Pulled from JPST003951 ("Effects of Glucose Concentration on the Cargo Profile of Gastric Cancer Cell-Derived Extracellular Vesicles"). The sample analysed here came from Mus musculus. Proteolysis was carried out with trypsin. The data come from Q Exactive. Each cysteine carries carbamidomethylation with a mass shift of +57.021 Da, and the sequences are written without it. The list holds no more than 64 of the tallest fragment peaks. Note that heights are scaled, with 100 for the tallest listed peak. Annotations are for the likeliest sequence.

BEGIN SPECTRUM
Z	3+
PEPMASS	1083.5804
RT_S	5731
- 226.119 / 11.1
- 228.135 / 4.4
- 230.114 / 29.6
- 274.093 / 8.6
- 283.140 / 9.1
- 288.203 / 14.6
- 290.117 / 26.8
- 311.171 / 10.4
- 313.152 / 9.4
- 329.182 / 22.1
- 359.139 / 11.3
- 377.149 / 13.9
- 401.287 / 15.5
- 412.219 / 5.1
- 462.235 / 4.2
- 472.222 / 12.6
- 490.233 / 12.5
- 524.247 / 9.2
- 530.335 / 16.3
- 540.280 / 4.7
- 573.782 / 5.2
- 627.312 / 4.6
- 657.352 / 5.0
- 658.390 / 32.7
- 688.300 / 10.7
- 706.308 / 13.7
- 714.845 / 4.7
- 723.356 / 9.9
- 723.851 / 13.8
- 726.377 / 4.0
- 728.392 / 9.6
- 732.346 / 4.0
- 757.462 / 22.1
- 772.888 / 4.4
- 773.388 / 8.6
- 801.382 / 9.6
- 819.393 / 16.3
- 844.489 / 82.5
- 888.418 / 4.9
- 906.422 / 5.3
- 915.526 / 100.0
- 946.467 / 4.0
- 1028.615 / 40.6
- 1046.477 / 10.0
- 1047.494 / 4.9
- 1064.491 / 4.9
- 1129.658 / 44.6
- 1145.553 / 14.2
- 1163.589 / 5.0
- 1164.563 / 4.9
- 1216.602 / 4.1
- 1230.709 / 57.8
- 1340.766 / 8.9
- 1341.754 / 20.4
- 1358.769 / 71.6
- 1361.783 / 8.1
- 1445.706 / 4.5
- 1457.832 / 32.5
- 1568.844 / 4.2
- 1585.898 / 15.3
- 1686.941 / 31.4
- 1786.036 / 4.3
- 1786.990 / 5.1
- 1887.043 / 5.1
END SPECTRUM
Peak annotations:
ion	m/z
y2 +LR	288.203
y3 +L	401.287
y4 +E	530.335
y5 +Q	658.390
y6 +V	757.462
y7 +S	844.489
y8 +A	915.526
y9 +L	1028.615
y10 +T	1129.658
y11 +T	1230.709
y12 +Q	1358.769
y13 +V	1457.832
y14 +Q	1585.898
y15 +T	1686.941
y17 +TV	1887.043
b3 +M(+15.99)AA	290.117
b4 +S	377.149
b5 +L	490.233
b7 +SE	706.308
b8 +L	819.393
b9 +S	906.422
b11 +GT	1064.491
y12-H2O	1340.766
b3-CH4SO	226.119
b4-CH4SO	313.152
b4-H2O	359.139
b5-H2O	472.222
b7-H2O	688.300
b8-H2O	801.382
b9-H2O	888.418
b11-H2O	1046.477
b12-H2O	1145.553
b13-H2O	1216.602
b15-H2O	1445.706
a5	462.235
int. QV	228.135
int. QT	230.114
int. QTV-H2O	311.171
int. QTV	329.182
Suggested sequence: M(+15.99)AASLSELSGTVAQTVTQVQTTLASVQELLR
Estimated confidence: firm
Monoisotopic mass: 3247.6970 Da | Matched intensity: 83% | Bond coverage: 22 of 30 | Species: Mus musculus | Order not shown by the fragments: M1-A3, S6-E7, G10-T11, V12-Q14, T15-V16, L30-R31